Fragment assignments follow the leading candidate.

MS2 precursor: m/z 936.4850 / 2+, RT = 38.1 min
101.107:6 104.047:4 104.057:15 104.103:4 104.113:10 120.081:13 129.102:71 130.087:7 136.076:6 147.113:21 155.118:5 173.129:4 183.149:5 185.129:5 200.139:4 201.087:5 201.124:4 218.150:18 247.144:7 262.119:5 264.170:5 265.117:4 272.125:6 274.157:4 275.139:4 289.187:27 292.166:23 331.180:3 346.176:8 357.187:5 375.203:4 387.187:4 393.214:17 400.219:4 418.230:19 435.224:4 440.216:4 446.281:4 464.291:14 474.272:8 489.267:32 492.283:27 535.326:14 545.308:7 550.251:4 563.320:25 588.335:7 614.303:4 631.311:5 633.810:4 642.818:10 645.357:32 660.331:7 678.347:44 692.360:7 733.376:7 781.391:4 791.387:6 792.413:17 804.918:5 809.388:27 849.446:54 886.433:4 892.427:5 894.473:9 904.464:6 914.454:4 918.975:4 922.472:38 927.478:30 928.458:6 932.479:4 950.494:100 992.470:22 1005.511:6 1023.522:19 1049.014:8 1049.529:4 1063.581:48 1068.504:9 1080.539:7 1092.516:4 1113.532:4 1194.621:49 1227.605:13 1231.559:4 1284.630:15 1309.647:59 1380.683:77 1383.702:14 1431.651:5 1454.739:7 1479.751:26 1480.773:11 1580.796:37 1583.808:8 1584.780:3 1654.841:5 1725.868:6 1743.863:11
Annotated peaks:
a1	101.11
imm F	120.08
y1-H2O	129.10
y1-NH3	130.09
imm Y	136.08
y1	147.11
y2-H2O	200.14
AE internal	201.09
y2-NH3	201.12
y2	218.15
GFG internal	262.12
a2	264.17
YT internal	265.12
AEA internal	272.13
b2-H2O	274.16
b2-NH3	275.14
y3	289.19
b2	292.17
b3-H2O	375.20
TVAD internal	387.19
b3	393.21
y4-H2O	400.22
y4	418.23
YTVA internal	435.22
b4-H2O	474.27
y5	489.27
b4	492.28
a5	535.33
b5-H2O	545.31
b5	563.32
y6	588.34
b11++	614.30
b12-H2O++	633.81
b12++	642.82
y7	645.36
b6-H2O	660.33
b6	678.35
b13++	692.36
a7	781.39
b7	809.39
y9	849.45
a8	894.47
b8-H2O	904.46
b8	922.47
precursor-H2O++	927.48
y10-H2O	932.48
y10	950.49
b9-H2O	1005.51
b9	1023.52
y11	1063.58
b10	1080.54
y12	1194.62
b11	1227.61
b12	1284.63
y13	1309.65
y14	1380.68
b13	1383.70
b14	1454.74
y15	1479.75
y16	1580.80
b17	1725.87
y17	1743.86
Hits:
1) KYTVADMITGFGVAEAAK [almost certain, 99%]
Formula: C84H134N20O26S
Calculated monoisotopic mass: 1870.9499 Da
Explained intensity: 82%
Backbone bonds with an ion: 17 of 17
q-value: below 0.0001
Source protein: Glu/Leu/Phe/Val dehydrogenase (Celly_2037, F0RDU8)
Species: Cellulophaga lytica

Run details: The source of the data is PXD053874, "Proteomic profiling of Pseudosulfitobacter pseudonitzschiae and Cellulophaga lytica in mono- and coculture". Organisms in this study: Cellulophaga lytica and Pseudosulfitobacter pseudonitzschiae. Recorded for this sample: material: cells from agar colonies; medium: RMAR agar (1.2% agar). The peptides come from proteins digested with trypsin. For these measurements the instrument was Orbitrap Exploris 480 and fragmentation was done by HCD.